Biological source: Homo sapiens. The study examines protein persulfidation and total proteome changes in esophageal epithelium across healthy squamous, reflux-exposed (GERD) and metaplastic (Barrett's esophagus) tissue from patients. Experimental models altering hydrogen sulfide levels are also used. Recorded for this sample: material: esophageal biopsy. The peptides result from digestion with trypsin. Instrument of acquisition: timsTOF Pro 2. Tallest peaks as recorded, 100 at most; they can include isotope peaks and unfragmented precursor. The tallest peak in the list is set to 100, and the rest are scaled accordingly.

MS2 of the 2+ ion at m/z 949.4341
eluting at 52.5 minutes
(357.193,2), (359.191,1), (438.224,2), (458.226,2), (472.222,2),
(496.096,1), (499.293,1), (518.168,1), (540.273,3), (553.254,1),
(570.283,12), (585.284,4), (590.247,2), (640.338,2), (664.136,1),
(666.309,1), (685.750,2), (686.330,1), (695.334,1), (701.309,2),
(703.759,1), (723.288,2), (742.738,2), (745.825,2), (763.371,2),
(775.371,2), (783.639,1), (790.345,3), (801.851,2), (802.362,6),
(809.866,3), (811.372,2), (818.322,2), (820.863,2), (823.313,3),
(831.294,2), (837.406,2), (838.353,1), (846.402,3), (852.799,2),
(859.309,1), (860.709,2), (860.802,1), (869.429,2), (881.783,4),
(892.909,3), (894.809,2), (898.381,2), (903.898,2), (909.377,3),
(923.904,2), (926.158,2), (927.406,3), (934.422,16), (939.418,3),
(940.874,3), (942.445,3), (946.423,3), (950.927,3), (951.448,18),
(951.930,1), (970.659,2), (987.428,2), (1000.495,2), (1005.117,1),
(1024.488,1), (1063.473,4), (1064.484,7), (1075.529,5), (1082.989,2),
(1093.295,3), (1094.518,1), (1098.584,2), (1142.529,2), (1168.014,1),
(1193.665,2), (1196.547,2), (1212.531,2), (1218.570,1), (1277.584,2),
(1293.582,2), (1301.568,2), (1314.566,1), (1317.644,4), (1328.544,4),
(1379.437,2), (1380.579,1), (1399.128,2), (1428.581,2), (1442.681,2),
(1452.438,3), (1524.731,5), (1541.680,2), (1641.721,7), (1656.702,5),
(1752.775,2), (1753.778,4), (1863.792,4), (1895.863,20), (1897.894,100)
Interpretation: LQDLDTDYGSGYPNDPK [very likely]
Modifications: none
Chemical formula: C82H120N20O32
Theoretical neutral mass: 1896.8378 Da
Bonds covered: 8 of 16
Source protein: Ribonuclease H2 subunit A (RNASEH2A, O75792)
Position in protein: 199-215
Labelled peaks: 359.191 is y3, 570.283 is y5, 934.422 is y9, 1212.531 is y11, 1428.581 is y13, 1541.680 is y14, 1656.702 is y15, 585.284 is b5, 686.330 is b6, 1328.544 is b12, 553.254 is y5-NH3, 946.423 is b8-H2O